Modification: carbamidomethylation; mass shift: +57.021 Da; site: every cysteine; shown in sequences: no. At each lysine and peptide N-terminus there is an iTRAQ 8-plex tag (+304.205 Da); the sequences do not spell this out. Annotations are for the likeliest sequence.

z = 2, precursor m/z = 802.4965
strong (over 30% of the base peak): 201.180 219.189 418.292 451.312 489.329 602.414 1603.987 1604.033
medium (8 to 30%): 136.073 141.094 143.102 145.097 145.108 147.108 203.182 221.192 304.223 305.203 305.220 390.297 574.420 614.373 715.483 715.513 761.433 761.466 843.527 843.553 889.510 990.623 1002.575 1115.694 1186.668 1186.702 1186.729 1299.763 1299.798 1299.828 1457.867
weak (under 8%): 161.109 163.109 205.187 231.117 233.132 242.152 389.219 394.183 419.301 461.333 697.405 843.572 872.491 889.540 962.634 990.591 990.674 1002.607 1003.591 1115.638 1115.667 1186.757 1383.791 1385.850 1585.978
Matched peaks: 451.312 y_1 +K; 614.373 y_2 +Y; 761.433 y_3 +F; 889.510 y_4 +Q; 1002.575 y_5 +L; 1115.667 y_6 +I; 1186.702 y_7 +A; 418.292 b_1 +L; 489.329 b_2 +A; 602.414 b_3 +I; 715.483 b_4 +L; 843.553 b_5 +Q; 990.623 b_6 +F; 390.297 a_1; 461.333 a_2; 574.420 a_3; 1603.987 precursor; 136.073 immonium Y
What it could be:
#1 LAILQFYK [0.99]
Modified residues: only the fixed ones
Calculated monoisotopic mass: 1602.9959 Da
Precursor error: -10.9 ppm
Backbone bonds with an ion: 7 of 7
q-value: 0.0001
Stretches of unproven order: none

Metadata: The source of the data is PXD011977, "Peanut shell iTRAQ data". The sample material stems from Arachis hypogaea. The sample: run type: fraction series; material: shell; extract: high-pH reversed-phase peptide fraction; itraq channels: mixed treatment conditions. Proteins were cut into peptides with trypsin. Instrument for these spectra: TripleTOF 5600.